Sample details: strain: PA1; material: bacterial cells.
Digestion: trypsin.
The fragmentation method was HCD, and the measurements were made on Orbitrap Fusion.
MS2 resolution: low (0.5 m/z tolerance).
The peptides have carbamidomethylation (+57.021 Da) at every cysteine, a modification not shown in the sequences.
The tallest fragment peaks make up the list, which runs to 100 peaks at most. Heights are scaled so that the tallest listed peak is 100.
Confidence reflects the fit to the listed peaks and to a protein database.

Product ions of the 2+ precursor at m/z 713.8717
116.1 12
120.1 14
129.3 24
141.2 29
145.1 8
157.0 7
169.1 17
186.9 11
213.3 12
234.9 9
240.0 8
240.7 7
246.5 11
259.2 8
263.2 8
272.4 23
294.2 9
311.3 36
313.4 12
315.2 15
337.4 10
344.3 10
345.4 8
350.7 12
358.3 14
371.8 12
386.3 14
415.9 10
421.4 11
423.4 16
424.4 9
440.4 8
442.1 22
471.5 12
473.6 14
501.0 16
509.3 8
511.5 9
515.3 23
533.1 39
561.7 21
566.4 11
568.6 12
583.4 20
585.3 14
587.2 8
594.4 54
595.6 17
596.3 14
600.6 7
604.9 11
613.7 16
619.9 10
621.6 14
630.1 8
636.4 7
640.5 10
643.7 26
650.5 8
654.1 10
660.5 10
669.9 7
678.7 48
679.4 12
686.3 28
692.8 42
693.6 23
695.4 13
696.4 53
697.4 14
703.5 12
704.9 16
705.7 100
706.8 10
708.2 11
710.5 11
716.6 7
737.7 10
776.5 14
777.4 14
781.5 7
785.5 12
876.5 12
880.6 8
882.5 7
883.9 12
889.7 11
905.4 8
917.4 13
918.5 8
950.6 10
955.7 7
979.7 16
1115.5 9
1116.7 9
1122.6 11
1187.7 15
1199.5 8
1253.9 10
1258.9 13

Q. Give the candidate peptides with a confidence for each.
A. {"APAAAGVIHTDFEK": 0.90}

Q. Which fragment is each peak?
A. 120.1 [Imm-F] | 129.3 [y1-H2O] | 141.2 [a2] | 169.1 [b2] | 259.2 [y2-NH3] | 311.3 [b4] | 421.4 [b6-H2O] | 423.4 [y3] | 594.4 [y11 2+] | 630.1 [y12 2+] | 678.7 [y13 2+] | 704.9 [parent-H2O 2+] | 776.5 [y6] | 889.7 [b10 or y7] | 1116.7 [y10] | 1187.7 [y11] | 1258.9 [y12]

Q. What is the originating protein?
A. Ribosome-binding ATPase YchF (ychF, A0AAX3W8B4), residues 303 to 316; the same sequence is also encoded elsewhere (other genes: 1).